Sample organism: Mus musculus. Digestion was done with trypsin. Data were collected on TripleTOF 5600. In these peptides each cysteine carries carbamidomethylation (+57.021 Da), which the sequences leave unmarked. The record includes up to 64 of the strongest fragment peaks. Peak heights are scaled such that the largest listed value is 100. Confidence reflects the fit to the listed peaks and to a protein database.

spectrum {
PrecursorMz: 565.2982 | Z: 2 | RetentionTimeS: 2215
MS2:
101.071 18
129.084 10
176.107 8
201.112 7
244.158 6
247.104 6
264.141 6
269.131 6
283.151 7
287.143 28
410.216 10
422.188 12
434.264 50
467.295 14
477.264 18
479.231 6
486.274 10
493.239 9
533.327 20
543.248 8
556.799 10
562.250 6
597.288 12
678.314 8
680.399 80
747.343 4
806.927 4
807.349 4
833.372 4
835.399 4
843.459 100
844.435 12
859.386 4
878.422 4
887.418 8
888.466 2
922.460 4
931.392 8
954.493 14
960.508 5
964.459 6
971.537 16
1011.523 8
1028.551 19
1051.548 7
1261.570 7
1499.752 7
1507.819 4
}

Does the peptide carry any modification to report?
Negative.

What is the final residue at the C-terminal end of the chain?
Lysine (K)

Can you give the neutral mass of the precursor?
Taking the proton mass 1.00728 off the m/z and then multiplying by 2 gives 1128.582 Da.

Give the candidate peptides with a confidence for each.
TGQYFVSISK
Confidence: 99%

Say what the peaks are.
ion	m/z
y4	434.264
y5 +V	533.327
y6 +F	680.399
y7 +Y	843.459
y8 +Q	971.537
y9 +G	1028.551
y8-NH3	954.493
y8-H2O 2+	477.264
y9-NH3	1011.523
b6-H2O	678.314
Q immonium	101.071

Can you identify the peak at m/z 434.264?
The signal at m/z 434.264 corresponds to y4, namely the last 4 residues (SISK), charge 1+.

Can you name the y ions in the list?
y4, y5, y6, y7, y8 and y9.